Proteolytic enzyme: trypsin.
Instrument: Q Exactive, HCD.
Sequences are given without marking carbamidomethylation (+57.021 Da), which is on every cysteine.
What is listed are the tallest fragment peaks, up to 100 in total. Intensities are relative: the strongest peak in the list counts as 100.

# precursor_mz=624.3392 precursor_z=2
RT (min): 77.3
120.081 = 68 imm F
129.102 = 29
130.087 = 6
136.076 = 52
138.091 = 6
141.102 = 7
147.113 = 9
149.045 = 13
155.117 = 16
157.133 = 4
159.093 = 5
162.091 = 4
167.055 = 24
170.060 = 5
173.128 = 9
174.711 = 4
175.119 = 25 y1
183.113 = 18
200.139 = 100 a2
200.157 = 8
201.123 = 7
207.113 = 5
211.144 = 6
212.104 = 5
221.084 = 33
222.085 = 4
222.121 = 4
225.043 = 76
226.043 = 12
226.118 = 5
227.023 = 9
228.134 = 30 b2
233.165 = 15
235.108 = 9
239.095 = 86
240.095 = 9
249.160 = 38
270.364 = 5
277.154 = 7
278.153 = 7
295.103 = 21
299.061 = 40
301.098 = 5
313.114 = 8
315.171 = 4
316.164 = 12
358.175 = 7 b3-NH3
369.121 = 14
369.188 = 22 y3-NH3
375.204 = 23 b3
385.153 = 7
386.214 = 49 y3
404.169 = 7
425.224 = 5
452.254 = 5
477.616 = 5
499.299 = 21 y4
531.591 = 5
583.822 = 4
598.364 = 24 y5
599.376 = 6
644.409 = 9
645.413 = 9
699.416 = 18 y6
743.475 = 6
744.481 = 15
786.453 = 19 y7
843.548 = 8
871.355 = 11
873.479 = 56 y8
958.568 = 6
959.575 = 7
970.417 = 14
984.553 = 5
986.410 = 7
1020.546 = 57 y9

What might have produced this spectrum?
1. NLFSSTVIPNR, probability 99%

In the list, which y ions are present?
y1, y3, y4, y5, y6, y7, y8 and y9.

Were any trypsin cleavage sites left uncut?
Missed cleavages: none.